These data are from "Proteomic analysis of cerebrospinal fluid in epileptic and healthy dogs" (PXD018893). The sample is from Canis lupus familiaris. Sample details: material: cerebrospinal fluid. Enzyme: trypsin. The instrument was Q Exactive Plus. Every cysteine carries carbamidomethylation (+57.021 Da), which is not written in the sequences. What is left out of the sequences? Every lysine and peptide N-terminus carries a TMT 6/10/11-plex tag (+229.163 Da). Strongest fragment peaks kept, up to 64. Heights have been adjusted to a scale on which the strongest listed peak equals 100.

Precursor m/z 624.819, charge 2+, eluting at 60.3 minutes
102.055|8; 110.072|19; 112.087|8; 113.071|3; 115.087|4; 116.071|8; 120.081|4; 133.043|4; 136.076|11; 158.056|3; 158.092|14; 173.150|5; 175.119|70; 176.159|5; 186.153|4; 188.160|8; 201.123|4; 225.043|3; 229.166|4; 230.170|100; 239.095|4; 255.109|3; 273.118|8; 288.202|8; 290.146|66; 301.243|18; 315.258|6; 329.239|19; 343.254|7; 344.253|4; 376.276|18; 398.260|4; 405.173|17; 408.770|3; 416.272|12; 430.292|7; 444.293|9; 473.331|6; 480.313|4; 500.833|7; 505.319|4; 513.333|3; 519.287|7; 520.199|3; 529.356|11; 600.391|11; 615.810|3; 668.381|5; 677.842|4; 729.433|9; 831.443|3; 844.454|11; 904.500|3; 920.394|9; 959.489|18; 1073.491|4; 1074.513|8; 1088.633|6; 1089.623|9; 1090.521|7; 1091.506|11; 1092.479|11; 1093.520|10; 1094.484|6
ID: VSLAEDDDR
How sure: 99%
Alternatives: none found
Backbone bonds with an ion: 8 of 8 | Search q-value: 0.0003 | From protein: Seizure related 6 homolog (SEZ6, A0A8C0TLD7) | Neutral mass: 1247.623 Da | Residues whose order the peaks leave open: none
What each peak is:
m/z 102.055: immonium E
m/z 112.087: immonium R-NH3
m/z 158.092: y1-NH3
m/z 175.119: y1
m/z 201.123: internal SL
m/z 230.170: cleaved tag
m/z 273.118: y2-NH3
m/z 290.146: y2
m/z 301.243: a1
m/z 329.239: b1
m/z 398.260: b2-H2O
m/z 405.173: y3
m/z 416.272: b2
m/z 520.199: y4
m/z 529.356: b3
m/z 600.391: b4
m/z 615.810: prec-H2O^2+
m/z 729.433: b5
m/z 844.454: b6
m/z 920.394: y8
m/z 959.489: b7
m/z 1074.513: b8